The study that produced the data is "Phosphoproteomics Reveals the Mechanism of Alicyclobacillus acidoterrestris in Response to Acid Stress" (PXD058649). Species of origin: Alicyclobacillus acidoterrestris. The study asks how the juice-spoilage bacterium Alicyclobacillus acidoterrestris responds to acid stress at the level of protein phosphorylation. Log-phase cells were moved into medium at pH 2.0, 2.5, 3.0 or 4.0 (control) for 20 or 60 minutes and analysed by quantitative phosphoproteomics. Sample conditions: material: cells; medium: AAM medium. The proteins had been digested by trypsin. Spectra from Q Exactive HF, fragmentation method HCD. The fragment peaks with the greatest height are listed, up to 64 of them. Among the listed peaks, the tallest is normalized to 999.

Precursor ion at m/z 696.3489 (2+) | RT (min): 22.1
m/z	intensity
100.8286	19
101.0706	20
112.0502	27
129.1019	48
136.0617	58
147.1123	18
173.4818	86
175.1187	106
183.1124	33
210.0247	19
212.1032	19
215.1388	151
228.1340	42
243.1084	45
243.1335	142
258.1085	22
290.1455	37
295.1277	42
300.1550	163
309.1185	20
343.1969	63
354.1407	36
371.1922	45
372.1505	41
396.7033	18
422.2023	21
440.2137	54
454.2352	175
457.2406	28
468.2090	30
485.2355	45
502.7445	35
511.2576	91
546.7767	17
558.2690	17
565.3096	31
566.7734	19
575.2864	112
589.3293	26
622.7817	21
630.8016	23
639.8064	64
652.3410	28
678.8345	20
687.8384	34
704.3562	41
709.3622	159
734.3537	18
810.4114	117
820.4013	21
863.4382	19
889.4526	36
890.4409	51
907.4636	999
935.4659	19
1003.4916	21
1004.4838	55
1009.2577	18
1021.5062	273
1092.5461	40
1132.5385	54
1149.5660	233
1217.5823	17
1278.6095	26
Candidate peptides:
  LEGANPTGSFKDR	secure
Elemental formula: C59H94N18O21
Precursor mass error: -0.6 ppm
Bonds covered: 11 of 12
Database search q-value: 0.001
Protein: Threonine synthase (thrC, T0DF64)
Species: Alicyclobacillus acidoterrestris
Neutral mass: 1390.683 Da
Annotated peaks:
100.8286	19	none
101.0706	20	none
112.0502	27	none
129.1019	48	none
136.0617	58	none
147.1123	18	none
173.4818	86	none
175.1187	106	y1+
183.1124	33	none
210.0247	19	none
212.1032	19	internal-NP
215.1388	151	a2+
228.1340	42	none
243.1084	45	internal-GAN
243.1335	142	b2+
258.1085	22	internal-EGA
290.1455	37	y2+
295.1277	42	none
300.1550	163	b3+
309.1185	20	none
343.1969	63	a4+
354.1407	36	none
371.1922	45	b4+
372.1505	41	internal-EGAN
396.7033	18	y7-H2O++
422.2023	21	none
440.2137	54	none
454.2352	175	y8++
457.2406	28	a5+
468.2090	30	b5-NH3+
485.2355	45	b5+
502.7445	35	y9-NH3++
511.2576	91	y9++
546.7767	17	y10++
558.2690	17	none
565.3096	31	y4+
566.7734	19	y11-NH3++
575.2864	112	y11++
589.3293	26	none
622.7817	21	none
630.8016	23	y12-H2O++
639.8064	64	y12++
652.3410	28	y5+
678.8345	20	none
687.8384	34	parent-NH3++
704.3562	41	none
709.3622	159	y6+
734.3537	18	none
810.4114	117	y7+
820.4013	21	none
863.4382	19	none
889.4526	36	y8-H2O+
890.4409	51	y8-NH3+
907.4636	999	y8+
935.4659	19	none
1003.4916	21	y9-H2O+
1004.4838	55	y9-NH3+
1009.2577	18	none
1021.5062	273	y9+
1092.5461	40	y10+
1132.5385	54	y11-NH3+
1149.5660	233	y11+
1217.5823	17	b12+
1278.6095	26	y12+